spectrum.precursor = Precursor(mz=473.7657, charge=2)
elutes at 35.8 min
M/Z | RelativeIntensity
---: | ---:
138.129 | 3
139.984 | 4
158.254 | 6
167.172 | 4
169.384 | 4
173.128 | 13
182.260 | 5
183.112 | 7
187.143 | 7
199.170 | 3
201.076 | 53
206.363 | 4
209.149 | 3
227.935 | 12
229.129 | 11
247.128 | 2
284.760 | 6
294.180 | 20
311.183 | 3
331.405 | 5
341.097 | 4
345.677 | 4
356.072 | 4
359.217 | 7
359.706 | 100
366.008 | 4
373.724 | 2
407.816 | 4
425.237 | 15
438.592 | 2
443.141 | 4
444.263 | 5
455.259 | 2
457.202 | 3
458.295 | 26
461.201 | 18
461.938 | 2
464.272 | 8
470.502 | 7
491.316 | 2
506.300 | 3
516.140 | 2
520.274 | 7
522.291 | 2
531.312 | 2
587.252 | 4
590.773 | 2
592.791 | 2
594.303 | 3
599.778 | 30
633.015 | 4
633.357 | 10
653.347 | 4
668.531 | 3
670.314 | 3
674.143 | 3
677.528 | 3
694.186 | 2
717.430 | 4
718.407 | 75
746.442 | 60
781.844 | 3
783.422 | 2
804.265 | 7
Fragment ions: y2 = 294.180 | y4 = 522.291 | y5 2+ = 311.183 | y6 = 718.407 | y6 2+ = 359.706 | b4 = 425.237 | b6 = 653.347
Assignment: LN[+0.9840]PVIN[+0.9840]FK, probability 90%
Modified residues: deamidation on N2 and deamidation on N6
Formula: C45H71N9O13
Monoisotopic mass: 945.5171 Da
Matched intensity: 34%
Cleavages seen: 4 of 7
Precursor neutral mass: 945.517 Da

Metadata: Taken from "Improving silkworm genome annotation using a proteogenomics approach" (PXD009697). organism=Bombyx mori. Digestion protease: trypsin. Data acquired on LTQ Orbitrap.